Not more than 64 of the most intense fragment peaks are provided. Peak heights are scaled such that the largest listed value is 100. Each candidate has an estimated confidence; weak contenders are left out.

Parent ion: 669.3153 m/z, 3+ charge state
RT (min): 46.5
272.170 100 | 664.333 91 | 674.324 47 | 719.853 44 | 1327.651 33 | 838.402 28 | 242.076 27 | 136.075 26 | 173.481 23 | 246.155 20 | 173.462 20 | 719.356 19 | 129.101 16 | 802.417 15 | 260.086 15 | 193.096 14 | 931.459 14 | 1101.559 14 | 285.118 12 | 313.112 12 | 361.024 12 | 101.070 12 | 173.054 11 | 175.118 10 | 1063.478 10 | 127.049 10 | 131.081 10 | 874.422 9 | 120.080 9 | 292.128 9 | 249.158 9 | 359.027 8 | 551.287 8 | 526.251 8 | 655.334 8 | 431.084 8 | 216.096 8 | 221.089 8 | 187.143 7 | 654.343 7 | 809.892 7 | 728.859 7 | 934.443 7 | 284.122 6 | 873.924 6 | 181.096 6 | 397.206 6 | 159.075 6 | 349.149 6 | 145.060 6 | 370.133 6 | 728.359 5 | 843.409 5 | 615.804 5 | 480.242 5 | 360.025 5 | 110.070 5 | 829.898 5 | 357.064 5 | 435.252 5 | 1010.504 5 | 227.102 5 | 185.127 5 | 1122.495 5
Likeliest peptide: GDSAGYQPEGLEKPMAEAR, 99%
Elemental formula: C84H132N24O31S
Error: +1.5 ppm
Backbone bonds with an ion: 13 of 18
Neutral mass: 2004.924 Da
Interpreted peaks: 175.118 is y1; 246.155 is y2; 674.324 is y6; 802.417 is y7; 931.459 is y8; 1101.559 is y10; 551.287 is y10^2; 615.804 is y11^2; 1327.651 is y12; 664.333 is y12^2; 728.359 is y13^2; 809.892 is y14^2; 838.402 is y15^2; 873.924 is y16^2; 173.054 is b2; 260.086 is b3; 655.334 is y12-H2O^2; 719.356 is y13-H2O^2; 719.853 is y13-NH3^2; 829.898 is y15-NH3^2; 242.076 is b3-H2O; 313.112 is b4-H2O; 370.133 is b5-H2O; 145.060 is a2; 131.081 is int. SA-CO; 159.075 is int. SA; 193.096 is int. GY-CO; 216.096 is int. SAG; 221.089 is int. GY; 227.102 is int. PE; 284.122 is int. PEG; 292.128 is int. YQ; 349.149 is int. GYQ; 397.206 is int. PEGL; 654.343 is int. PEGLEK; 101.070 is immonium Q; 136.075 is immonium Y; 728.859 is y13^2 M+1; 874.422 is y16^2 M+1

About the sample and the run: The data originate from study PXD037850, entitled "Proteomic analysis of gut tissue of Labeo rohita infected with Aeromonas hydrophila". Sample origin: Labeo rohita. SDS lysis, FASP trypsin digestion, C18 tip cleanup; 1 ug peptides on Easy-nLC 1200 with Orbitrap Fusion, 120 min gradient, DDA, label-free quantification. Experimental condition: material: intestine tissue; treatment: vehicle (PBS injection); time: 48 hours post infection. Enzymatic digestion was performed using trypsin. The mass spectrometer used was Orbitrap Fusion, with HCD as the fragmentation method.